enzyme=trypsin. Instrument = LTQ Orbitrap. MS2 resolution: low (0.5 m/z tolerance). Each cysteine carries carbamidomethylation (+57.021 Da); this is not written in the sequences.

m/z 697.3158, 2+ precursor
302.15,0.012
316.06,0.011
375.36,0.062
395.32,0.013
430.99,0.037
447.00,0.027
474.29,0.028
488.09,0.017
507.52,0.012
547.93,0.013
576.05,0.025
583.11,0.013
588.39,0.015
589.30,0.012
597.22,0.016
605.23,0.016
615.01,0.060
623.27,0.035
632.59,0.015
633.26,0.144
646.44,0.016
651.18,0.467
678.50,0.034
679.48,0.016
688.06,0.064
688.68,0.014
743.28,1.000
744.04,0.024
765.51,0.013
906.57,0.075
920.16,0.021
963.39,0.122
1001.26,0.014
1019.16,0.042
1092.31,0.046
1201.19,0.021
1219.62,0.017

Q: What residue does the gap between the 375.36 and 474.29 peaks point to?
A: The peaks are 98.93 apart, matching valine (V) with residue mass 99.07.

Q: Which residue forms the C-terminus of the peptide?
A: That is arginine (R).

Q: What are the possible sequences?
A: DGEEGYPGDVTVR
Confidence in the match: high

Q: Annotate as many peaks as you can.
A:
y3	375.36
b4	430.99
y4	474.29
a6	623.27
b6-18	633.26
b6	651.18
y7	743.28
y8	906.57
b9	920.16
y9	963.39
b10	1019.16

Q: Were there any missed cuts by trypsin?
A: No site was missed.

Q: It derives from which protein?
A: Aldose 1-epimerase (LOC_Os10g06720, Q33AZ5), residues 153 to 165 (shared; other genes: 1).

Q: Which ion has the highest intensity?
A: The signal at m/z 743.28 is annotated y7: the last 7 residues (PGDVTVR), charge 1+.

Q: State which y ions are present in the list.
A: y3, y4, y7, y8 and y9.